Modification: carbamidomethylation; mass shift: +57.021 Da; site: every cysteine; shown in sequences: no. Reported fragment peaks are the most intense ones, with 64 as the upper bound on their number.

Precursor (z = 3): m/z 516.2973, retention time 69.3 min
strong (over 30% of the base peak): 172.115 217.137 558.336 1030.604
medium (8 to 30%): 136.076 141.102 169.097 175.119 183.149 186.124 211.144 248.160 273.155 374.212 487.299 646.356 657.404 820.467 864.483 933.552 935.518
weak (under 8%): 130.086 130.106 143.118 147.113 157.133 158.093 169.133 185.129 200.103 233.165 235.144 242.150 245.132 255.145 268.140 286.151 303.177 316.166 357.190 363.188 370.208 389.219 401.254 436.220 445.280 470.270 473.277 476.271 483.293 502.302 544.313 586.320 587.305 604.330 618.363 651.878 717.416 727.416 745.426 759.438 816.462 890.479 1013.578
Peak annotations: y9 (1030.604) | a2 (217.137) | y5 (558.336) | y3 (374.212) | y6 (657.404) | y7 (820.467) | y4 (487.299) | int. GK (186.124) | int. PL (211.144) | y1 (175.119) | int. PL-CO (183.149) | y8 (933.552) | Imm-Y (136.076) | int. SGK (273.155) | b8 (890.479) | b2 (245.132) | y2-NH3 (286.151) | y3-NH3 (357.190) | int. AL-CO (157.133) | y2 (303.177) | int. PLYV (473.277) | int. PLYVA (544.313) | y1-NH3 (158.093) | int. SGK-H2O (255.145) | y12++ (651.878) | b7 (727.416) | int. SGKP (370.208) | int. AL (185.129) | int. KPLY (502.302) | y9-NH3 (1013.578) | int. AQ (200.103) | y4-NH3 (470.270)
Candidate: MISGKPLYVALAQR, confident, 99%
Modifications: none
Calculated mass: 1545.8701 Da
Source protein: Polyadenylate-binding protein (KK1_030175, A0A151S031)
Residues: 378-391
Taxon: Cajanus cajan
Order taken from the database: M1-I2, S3-K5

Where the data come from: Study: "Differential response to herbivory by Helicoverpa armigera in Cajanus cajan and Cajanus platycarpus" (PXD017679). The sample was sourced from Cajanus cajan. Experimental condition: material: leaf. Proteins were cut into peptides with trypsin. Measurements were performed with Q Exactive HF as the instrument.